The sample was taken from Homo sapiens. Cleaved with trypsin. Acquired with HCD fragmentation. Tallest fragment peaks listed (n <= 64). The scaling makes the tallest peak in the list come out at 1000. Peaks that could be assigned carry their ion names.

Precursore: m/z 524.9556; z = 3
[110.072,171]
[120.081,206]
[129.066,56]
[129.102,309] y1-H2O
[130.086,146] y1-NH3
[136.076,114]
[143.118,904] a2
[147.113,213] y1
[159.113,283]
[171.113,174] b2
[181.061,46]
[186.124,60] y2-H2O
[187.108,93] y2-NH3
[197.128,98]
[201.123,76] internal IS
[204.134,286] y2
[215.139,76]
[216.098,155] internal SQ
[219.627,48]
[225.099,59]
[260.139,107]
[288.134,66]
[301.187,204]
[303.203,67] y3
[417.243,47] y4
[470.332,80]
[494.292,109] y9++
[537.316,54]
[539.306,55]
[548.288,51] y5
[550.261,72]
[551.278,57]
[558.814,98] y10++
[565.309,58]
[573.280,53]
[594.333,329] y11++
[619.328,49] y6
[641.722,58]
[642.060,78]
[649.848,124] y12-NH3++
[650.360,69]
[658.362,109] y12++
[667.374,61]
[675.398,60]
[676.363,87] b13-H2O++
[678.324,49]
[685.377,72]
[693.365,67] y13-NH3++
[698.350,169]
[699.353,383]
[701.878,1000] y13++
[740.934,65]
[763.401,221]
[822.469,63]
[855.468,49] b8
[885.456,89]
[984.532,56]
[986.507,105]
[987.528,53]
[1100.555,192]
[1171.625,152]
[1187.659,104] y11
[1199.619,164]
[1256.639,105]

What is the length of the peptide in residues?
15 amino acid residues.

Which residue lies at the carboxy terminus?
That is lysine (K).

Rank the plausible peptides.
GISQAEIRVAMNVGK
Match confidence: 99%

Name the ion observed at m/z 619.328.
The annotation at m/z 619.328 is y6, which stands for the last 6 residues (AMNVGK), charge 1+.

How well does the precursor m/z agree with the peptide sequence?
We calculate m/z 524.9557, so the error is -0.2 ppm.

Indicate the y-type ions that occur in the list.
y1, y2, y3, y4, y5, y6, y9, y10, y11, y12 and y13.